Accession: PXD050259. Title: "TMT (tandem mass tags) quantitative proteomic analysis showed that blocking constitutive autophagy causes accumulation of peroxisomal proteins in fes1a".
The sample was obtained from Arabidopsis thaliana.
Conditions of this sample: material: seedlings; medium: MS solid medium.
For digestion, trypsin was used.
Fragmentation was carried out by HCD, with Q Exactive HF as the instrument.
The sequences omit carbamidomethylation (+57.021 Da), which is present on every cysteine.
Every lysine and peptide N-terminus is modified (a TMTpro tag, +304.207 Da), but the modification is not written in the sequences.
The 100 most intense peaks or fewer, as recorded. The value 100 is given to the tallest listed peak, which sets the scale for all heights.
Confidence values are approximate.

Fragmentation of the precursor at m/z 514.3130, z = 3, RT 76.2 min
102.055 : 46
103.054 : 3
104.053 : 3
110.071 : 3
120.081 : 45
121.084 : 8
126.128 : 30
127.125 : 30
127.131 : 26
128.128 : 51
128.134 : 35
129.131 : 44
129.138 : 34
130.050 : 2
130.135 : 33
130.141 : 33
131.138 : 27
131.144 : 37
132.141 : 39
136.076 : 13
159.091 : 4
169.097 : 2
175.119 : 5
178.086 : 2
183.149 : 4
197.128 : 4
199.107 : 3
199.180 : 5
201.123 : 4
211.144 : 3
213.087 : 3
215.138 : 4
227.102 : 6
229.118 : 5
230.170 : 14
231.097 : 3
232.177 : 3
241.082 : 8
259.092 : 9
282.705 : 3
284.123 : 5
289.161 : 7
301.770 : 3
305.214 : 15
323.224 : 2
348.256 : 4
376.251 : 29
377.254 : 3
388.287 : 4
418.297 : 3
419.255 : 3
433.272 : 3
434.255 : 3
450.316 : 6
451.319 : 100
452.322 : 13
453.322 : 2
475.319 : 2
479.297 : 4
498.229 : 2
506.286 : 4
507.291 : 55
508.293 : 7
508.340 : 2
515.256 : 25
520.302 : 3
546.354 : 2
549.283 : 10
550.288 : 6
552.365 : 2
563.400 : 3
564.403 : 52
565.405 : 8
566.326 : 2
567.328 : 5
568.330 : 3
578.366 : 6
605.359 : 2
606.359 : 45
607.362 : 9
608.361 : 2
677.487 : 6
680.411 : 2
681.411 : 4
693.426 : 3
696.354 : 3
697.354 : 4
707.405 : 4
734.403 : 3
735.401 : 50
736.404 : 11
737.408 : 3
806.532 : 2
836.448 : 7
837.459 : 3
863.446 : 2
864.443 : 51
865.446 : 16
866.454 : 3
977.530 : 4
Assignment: AMVEELLK 99%
Modified residues: only the fixed ones
Formula: C57[13C]14H123N11[15N]4O19S
Precursor mass error: -1.3 ppm
Matched intensity: 79%
Cleavages seen: 7 of 7
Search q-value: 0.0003
Measured neutral mass: 1539.917 Da
Residues the ladder does not order: none
Ions assigned: 102.055: immonium E, 104.053: immonium M, 126.128: reporter, 127.125: reporter, 127.131: reporter, 128.128: reporter, 128.134: reporter, 129.131: reporter, 129.138: reporter, 130.135: reporter, 130.141: reporter, 131.138: reporter, 131.144: reporter, 132.141: reporter, 201.123: internal-VE-CO, 229.118: internal-VE, 231.097: internal-EE-CO, 241.082: internal-EE-H2O, 259.092: internal-EE, 282.705: y(2)^2, 305.214: whole tag, 348.256: a(1), 376.251: b(1), 377.254: b(1) isotope, 451.319: y(1), 452.322: y(1) isotope, 453.322: y(1) 2nd isotope, 479.297: a(2), 507.291: b(2), 508.293: b(2) isotope, 564.403: y(2), 565.405: y(2) isotope, 578.366: a(3), 606.359: b(3), 607.362: b(3) isotope, 608.361: b(3) 2nd isotope, 677.487: y(3), 707.405: a(4), 735.401: b(4), 736.404: b(4) isotope, 737.408: b(4) 2nd isotope, 806.532: y(4), 836.448: a(5), 864.443: b(5), 865.446: b(5) isotope, 866.454: b(5) 2nd isotope, 977.530: b(6)